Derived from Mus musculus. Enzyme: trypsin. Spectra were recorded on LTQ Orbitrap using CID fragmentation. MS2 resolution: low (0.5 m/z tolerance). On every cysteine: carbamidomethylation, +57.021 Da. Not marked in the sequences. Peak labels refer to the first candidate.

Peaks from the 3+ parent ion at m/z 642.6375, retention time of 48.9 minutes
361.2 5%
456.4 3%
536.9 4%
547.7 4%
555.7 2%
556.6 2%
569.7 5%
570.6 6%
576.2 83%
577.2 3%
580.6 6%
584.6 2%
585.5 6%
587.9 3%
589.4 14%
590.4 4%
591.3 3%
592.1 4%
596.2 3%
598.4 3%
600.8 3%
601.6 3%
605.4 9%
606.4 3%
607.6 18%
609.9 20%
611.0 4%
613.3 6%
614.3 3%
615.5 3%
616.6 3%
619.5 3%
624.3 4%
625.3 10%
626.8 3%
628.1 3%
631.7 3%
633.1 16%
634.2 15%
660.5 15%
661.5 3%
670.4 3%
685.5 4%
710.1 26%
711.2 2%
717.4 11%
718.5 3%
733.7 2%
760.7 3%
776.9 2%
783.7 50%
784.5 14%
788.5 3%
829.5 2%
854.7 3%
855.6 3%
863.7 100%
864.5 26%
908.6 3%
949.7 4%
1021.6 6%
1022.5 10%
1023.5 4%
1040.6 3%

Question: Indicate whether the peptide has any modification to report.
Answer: No modification to report.

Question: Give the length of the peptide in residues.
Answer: Its length is 17 residues.

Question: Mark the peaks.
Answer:
863.7: y15(2+)
576.2: y15(3+)
783.7: y14(2+)
710.1: y13(2+)
660.5: y12(2+) or b12-H2O(2+)
589.4: y5
717.4: y7
605.4: b10(2+)
361.2: b3
590.4: y5 isotope
536.9: y10(2+)
788.5: y8
718.5: y7 isotope

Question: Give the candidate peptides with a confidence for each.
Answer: SLCFVCSHFAAGQSQVK (high, 99%)

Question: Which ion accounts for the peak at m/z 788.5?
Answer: Identity of m/z 788.5: y8 - the last 8 residues (AAGQSQVK), charge 1+.

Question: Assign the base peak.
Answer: mz=863.7; ion=y15(2+); description=the last 15 residues (CFVCSHFAAGQSQVK), charge 2+

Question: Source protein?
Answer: Synaptojanin-1 (Synj1, Q8CHC4), residues 682 to 698.

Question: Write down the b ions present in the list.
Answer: b3 and b10.